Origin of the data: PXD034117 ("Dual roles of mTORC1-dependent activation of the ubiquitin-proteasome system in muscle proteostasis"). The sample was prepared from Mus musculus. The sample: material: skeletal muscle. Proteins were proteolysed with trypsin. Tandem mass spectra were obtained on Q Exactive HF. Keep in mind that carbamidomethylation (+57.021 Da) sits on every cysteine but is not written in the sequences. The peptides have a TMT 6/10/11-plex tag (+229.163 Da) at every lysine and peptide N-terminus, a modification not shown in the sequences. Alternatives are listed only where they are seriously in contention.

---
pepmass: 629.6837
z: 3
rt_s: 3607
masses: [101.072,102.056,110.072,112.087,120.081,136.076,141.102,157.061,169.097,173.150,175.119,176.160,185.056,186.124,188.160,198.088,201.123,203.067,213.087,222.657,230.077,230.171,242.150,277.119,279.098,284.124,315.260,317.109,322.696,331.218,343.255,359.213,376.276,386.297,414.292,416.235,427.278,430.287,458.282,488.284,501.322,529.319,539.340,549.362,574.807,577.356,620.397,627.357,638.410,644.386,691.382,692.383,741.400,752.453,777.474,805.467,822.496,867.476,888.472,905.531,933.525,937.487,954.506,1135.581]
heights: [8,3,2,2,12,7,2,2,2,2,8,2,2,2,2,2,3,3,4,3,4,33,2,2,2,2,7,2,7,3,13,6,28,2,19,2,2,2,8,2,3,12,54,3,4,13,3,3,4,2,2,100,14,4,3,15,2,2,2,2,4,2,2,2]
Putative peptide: IAYDLQSDNVYK 99%
Modified residues: only the fixed ones | Share of listed intensity explained: 73% | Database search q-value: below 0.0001 | Protein: Nebulin (Neb, A0A571BF58) | Location: 5068-5079 | Species: Mus musculus | Observed mass: 1886.029 Da
Peak annotations: 692.383 -> b4, 539.340 -> y2, 230.171 -> intact tag, 376.276 -> y1, 414.292 -> b2, 805.467 -> b5, 577.356 -> b3, 343.255 -> b1, 101.072 -> imm(Q), 136.076 -> imm(Y), 315.260 -> a1, 638.410 -> y3, 230.077 -> int. DN, 933.525 -> b6, 752.453 -> y4, 777.474 -> a5, 620.397 -> y3-H2O, 549.362 -> a3, 203.067 -> int. SD, 317.109 -> int. SDN, 954.506 -> y6, 937.487 -> y6-NH3, 867.476 -> y5, 905.531 -> a6, 242.150 -> int. LQ, 1135.581 -> b8, 279.098 -> int. YD, 185.056 -> int. SD-H2O, 386.297 -> a2